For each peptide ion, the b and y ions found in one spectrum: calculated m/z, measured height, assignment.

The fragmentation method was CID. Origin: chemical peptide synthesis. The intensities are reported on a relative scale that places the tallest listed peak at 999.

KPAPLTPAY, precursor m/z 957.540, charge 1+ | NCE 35
297.192  36 b(3)
350.171  349 y(3)
394.245  21 b(4)
451.219  155 y(4)
507.329  120 b(5)
564.303  62 y(5)
608.377  999 b(6)
661.356  743 y(6)
705.429  34 b(7)
732.393  342 y(7)
776.466  326 b(8)
829.445  182 y(8)

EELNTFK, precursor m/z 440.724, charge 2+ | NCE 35
147.113  94 y(1)
255.140  2 y(4) 2+
259.092  38 b(2)
294.181  444 y(2)
311.682  203 y(5) 2+
372.177  10 b(3)
376.203  8 y(6) 2+
395.229  779 y(3)
486.219  5 b(4)
509.272  999 y(4)
587.267  8 b(5)
622.356  384 y(5)
734.336  8 b(6)
751.398  15 y(6)

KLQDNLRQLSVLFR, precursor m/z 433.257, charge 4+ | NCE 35
161.597  8 y(2) 2+
175.119  142 y(1)
218.139  264 y(3) 2+
242.186  6 b(2)
243.140  12 b(4) 2+
267.674  154 y(4) 2+
290.171  7 b(7) 3+
300.161  20 b(5) 2+
311.190  29 y(5) 2+
322.187  565 y(2)
332.858  16 b(8) 3+
340.210  12 y(8) 3+
356.703  39 b(6) 2+
367.732  20 y(6) 2+
370.245  9 b(3)
377.905  13 y(9) 3+
399.563  999 b(10) 3+
415.919  86 y(10) 3+
434.754  2 b(7) 2+
435.271  27 y(3)
454.261  8 y(11) 3+
470.281  269 b(12) 3+
485.272  30 b(4)
496.948  19 y(12) 3+
498.783  135 b(8) 2+
509.811  35 y(8) 2+
519.303  15 b(13) 3+
534.340  483 y(4)
534.642  483 y(13) 3+
555.325  286 b(9) 2+
566.353  30 y(9) 2+
598.841  919 b(10) 2+
599.315  919 b(5)
621.372  49 y(5)
623.375  12 y(10) 2+
648.375  654 b(11) 2+
704.917  15 b(12) 2+
712.399  2 b(6)
734.456  5 y(6)
778.451  1 b(13) 2+
801.460  1 y(13) 2+
862.515  1 y(7)
868.500  1 b(7)
996.559  1 b(8)

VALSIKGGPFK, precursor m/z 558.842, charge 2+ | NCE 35
171.113  58 b(2)
253.142  1 y(5) 2+
284.197  41 b(3)
294.181  16 y(2)
317.190  9 y(6) 2+
335.218  1 b(7) 2+
371.229  61 b(4)
373.732  13 y(7) 2+
391.234  35 y(3)
412.255  6 b(9) 2+
417.248  117 y(8) 2+
448.255  38 y(4)
473.790  999 y(9) 2+
484.313  38 b(5)
485.790  6 b(10) 2+
505.277  324 y(5)
509.308  520 y(10) 2+
612.408  11 b(6)
633.372  276 y(6)
669.429  26 b(7)
726.451  30 b(8)
746.456  196 y(7)
823.504  9 b(9)
833.488  445 y(8)
946.572  215 y(9)
970.572  92 b(10)
1017.609  20 y(10)

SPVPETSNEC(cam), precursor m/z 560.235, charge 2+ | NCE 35
179.048  205 y(1)
185.092  19 b(2)
284.160  373 b(3)
308.091  83 y(2)
381.213  13 b(4)
422.134  99 y(3)
509.166  274 y(4)
510.256  594 b(5)
610.214  533 y(5)
611.304  471 b(6)
698.336  123 b(7)
739.256  13 y(6)
812.378  210 b(8)
836.309  772 y(7)
941.421  999 b(9)

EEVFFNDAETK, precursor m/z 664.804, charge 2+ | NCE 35
248.160  72 y(2)
259.092  69 b(2)
282.137  1 y(5) 2+
339.159  4 y(6) 2+
358.161  81 b(3)
377.203  45 y(3)
412.693  6 y(7) 2+
448.240  74 y(4)
486.227  197 y(8) 2+
505.229  49 b(4)
535.761  195 y(9) 2+
563.267  174 y(5)
600.283  9 y(10) 2+
652.298  50 b(5)
677.310  660 y(6)
766.341  10 b(6)
824.378  999 y(7)
881.368  15 b(7)
952.405  14 b(8)
971.447  690 y(8)
1070.515  186 y(9)
1081.447  33 b(9)
1182.495  10 b(10)
1199.558  2 y(10)

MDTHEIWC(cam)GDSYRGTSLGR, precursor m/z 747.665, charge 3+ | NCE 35
232.140  9 y(2)
243.094  10 b(4) 2+
247.075  21 b(2)
267.156  36 y(5) 2+
345.224  38 y(3)
348.122  26 b(3)
364.158  9 b(6) 2+
432.257  41 y(4)
455.249  54 y(8) 2+
457.197  63 b(7) 2+
485.181  98 b(4)
498.765  999 y(9) 2+
533.304  42 y(5)
537.213  29 b(8) 2+
556.278  71 y(10) 2+
565.723  47 b(9) 2+
584.789  159 y(11) 2+
590.326  105 y(6)
614.224  392 b(5)
623.237  98 b(10) 2+
664.804  287 y(12) 2+
727.308  780 b(6)
746.427  2 y(7)
826.335  84 b(13) 2+
905.370  110 b(15) 2+
909.490  64 y(8)
913.387  139 b(7)
947.437  381 y(16) 2+
948.886  233 b(16) 2+
996.522  117 y(9)
997.961  133 y(17) 2+
1005.428  50 b(17) 2+
1033.938  52 b(18) 2+
1055.474  143 y(18) 2+
1073.418  72 b(8)
1111.549  24 y(10)
1130.439  25 b(9)
1168.571  42 y(11)
1245.466  136 b(10)
1332.498  13 b(11)
1495.562  1 b(12)
1893.866  1 y(16)

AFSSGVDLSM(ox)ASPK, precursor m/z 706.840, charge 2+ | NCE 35
219.113  34 b(2)
244.166  163 y(2)
306.145  49 b(3)
331.198  225 y(3)
375.197  51 y(7) 2+
393.177  11 b(4)
402.235  69 y(4)
450.198  45 b(5)
482.244  7 y(9) 2+
510.755  13 y(10) 2+
549.267  306 b(6)
549.270  306 y(5)
554.271  39 y(11) 2+
597.787  474 y(12) 2+
636.302  420 y(6)
664.294  84 b(7)
671.321  48 y(13) 2+
749.386  203 y(7)
777.378  133 b(8)
864.410  999 b(9)
864.413  999 y(8)
963.482  207 y(9)
1011.445  43 b(10)
1020.503  280 y(10)
1082.482  187 b(11)
1107.535  188 y(11)
1169.514  290 b(12)
1194.567  205 y(12)
1266.567  8 b(13)